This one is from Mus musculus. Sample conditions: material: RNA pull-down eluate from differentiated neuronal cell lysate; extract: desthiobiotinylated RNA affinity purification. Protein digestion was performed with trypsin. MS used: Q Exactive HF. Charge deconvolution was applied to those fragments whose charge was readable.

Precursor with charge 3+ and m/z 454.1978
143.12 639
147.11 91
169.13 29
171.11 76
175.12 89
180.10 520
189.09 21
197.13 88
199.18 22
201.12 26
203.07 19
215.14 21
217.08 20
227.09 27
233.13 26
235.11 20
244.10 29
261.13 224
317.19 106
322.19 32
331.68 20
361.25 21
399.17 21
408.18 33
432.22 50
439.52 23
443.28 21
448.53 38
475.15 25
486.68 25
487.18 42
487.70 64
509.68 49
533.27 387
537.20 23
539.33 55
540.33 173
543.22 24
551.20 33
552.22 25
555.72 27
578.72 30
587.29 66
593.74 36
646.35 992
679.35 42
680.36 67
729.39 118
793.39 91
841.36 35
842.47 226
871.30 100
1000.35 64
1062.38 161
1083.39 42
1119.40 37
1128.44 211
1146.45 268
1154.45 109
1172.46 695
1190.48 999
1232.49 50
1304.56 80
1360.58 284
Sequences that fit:
1. GLSEDTTEETLK + a calcium ion in place of two protons (+37.947 Da) (site open)	0.90
Observed mass: 1359.572 Da
Peak assignments:
143.12,a2
147.11,y1
171.11,b2
361.25,y3
487.70,y8²⁺
543.22,y9-H2O²⁺
871.30,b8
1000.35,b9
1083.39,b10-H2O
1172.46,y10-H2O
1190.48,y10
1360.58,p